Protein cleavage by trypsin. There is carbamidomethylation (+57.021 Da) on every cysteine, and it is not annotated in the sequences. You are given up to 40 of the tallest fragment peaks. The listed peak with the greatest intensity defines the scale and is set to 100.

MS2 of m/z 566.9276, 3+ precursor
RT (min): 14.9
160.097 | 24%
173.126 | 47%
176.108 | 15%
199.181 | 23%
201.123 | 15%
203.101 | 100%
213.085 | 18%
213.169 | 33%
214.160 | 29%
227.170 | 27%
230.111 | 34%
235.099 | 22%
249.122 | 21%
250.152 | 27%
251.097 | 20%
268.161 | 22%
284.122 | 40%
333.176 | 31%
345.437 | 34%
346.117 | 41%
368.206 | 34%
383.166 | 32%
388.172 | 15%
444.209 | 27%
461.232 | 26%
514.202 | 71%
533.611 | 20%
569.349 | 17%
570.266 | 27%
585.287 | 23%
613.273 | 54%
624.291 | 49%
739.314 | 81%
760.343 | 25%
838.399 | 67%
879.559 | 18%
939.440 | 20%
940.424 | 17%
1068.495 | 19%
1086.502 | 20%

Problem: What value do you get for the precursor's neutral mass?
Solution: 1697.761 Da = 3 × (m/z − 1.00728).

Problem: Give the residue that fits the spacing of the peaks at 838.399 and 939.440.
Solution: Spacing 101.041 -> threonine (T), residue mass 101.048.

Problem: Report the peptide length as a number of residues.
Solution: 15 residues in total.

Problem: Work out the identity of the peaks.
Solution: y3 = 333.176; y4 = 461.232; y5 = 624.291; y6 = 739.314; y7 = 838.399; y8 = 939.440; y9 = 1086.502; b3 = 346.117; b5 = 514.202; b6 = 613.273; b7 = 760.343; y4-17 = 444.209; y9-18 = 1068.495; b2-18 = 213.085; a2 = 203.101; a6 = 585.287; int. TV-28 = 173.126; int. TV = 201.123; int. FT = 249.122; int. PAV = 268.161; int. DPA = 284.122

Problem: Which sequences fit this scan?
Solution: TEDPAVFTVDYQGEK
Probability correct: 0.99

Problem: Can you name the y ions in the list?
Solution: y3, y4, y5, y6, y7, y8 and y9.

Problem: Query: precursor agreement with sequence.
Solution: The calculated m/z is 566.9334, so the error is -10.3 ppm.

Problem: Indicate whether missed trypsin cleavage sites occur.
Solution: There are none.

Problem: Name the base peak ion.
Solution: At m/z 203.101 the ion is a2, which denotes the first 2 residues (TE), charge 1+, minus CO.